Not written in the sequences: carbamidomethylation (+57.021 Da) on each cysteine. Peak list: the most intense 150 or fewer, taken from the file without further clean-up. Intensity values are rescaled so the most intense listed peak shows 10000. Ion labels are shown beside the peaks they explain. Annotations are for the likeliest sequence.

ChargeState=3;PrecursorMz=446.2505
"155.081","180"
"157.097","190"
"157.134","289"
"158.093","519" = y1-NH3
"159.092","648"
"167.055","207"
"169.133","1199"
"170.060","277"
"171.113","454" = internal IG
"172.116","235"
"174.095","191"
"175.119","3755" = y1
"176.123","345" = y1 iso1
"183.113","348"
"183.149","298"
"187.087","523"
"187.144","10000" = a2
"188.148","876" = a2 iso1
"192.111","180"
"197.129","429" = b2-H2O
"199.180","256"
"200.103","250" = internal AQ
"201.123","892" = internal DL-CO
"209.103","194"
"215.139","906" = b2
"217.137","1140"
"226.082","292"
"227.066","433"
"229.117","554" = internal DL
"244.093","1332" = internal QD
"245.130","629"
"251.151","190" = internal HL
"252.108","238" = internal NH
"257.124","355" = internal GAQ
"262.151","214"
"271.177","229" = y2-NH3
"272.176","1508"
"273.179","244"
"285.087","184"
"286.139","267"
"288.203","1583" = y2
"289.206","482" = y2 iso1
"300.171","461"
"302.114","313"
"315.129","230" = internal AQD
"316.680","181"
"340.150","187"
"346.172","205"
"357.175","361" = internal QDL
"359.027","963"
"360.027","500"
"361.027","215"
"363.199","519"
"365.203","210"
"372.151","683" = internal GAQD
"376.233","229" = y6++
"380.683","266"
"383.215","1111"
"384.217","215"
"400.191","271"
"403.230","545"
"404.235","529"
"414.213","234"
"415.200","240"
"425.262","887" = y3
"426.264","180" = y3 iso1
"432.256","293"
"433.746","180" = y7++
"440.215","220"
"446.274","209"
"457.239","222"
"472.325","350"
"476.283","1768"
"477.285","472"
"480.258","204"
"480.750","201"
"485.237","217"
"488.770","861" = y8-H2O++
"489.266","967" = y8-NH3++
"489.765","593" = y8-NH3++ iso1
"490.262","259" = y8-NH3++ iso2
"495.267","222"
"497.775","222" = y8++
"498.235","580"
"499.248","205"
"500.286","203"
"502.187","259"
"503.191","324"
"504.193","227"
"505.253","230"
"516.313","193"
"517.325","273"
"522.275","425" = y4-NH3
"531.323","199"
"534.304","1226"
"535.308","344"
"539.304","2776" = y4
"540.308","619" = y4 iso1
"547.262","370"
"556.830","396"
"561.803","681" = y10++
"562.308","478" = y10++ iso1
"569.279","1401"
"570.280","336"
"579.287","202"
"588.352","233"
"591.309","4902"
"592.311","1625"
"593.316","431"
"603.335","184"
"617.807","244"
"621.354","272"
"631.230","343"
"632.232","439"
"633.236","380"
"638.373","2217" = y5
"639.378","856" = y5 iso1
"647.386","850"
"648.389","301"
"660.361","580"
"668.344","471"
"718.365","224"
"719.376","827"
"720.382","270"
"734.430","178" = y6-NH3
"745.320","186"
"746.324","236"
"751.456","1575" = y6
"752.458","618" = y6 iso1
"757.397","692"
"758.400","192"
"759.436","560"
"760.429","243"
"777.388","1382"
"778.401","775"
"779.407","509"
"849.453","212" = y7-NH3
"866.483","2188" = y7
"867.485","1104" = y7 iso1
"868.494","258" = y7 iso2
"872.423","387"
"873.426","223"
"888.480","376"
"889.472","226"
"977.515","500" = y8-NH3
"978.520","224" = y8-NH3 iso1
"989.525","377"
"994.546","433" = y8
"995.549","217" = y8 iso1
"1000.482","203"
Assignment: TIGAQDLVNHLR
Posterior probability: 99%
Other candidates: n/a
Intensity explained: 48%
Bonds covered: 9 of 11
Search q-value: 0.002
Protein: tRNA(Ile)-lysidine synthase (tilS, Q5LNU7)
Protein positions: 4-15

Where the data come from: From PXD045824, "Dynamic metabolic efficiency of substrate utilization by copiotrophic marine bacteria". Organisms in this study: Alteromonas macleodii and Ruegeria pomeroyi DSS-3. Sample details: strain: DSS-3; material: cells; medium: glucose + acetate. The peptides result from digestion with trypsin. The mass spectrometer was Orbitrap Fusion.